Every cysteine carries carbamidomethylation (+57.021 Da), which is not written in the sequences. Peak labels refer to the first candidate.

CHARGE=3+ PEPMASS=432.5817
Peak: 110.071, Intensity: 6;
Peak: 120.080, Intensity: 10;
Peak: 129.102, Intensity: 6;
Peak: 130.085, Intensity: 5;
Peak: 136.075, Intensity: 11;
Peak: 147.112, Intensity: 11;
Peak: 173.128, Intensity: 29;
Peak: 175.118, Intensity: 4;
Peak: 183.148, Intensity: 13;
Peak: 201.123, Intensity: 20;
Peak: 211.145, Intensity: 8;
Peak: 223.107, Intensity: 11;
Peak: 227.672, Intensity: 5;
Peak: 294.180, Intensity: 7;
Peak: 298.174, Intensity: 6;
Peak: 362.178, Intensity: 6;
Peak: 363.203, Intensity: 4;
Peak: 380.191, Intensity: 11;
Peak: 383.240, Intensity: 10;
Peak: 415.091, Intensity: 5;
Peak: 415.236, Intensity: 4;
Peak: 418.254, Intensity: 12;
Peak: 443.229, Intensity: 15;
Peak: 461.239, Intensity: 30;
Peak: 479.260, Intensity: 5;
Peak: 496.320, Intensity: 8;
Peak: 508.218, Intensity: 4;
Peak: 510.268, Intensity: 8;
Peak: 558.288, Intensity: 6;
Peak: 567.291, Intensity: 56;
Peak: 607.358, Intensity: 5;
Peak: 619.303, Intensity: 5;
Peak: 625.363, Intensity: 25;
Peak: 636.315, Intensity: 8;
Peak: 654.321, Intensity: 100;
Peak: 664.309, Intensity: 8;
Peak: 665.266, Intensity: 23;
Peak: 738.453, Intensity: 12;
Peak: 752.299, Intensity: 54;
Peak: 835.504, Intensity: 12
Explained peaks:
147.112	y1 +K
383.240	y3 +HV
496.320	y4 +I
625.363	y5 +E
738.453	y6 +L
835.504	y7 +P
418.254	y7++
211.145	b2 +PL
298.174	b3 +S
461.239	b4 +Y
558.288	b5 +P
129.102	y1-H2O
130.085	y1-NH3
607.358	y5-H2O
443.229	b4-H2O
183.148	a2
380.191	internal EIH
479.260	internal EIHV
110.071	immonium H
136.075	immonium Y
Ranked matches:
1) PLSYPLEIHVK (99%)
Modifications: none | Chemical formula: C62H98N14O16 | Calculated mass: 1294.7285 Da | Explained intensity: 37% | Bonds covered: 8 of 10 | Protein: Cadherin-17 (CDH17, Q12864) | Measured neutral mass: 1294.723 Da

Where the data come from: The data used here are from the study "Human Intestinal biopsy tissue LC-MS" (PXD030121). Sample from Homo sapiens. Experimental condition: material: colon biopsy tissue; clinical group: severe ulcerative colitis; treatment: none (no infliximab history). Proteolytic enzyme: trypsin. Note that the data were acquired on Orbitrap Exploris 480 with HCD fragmentation.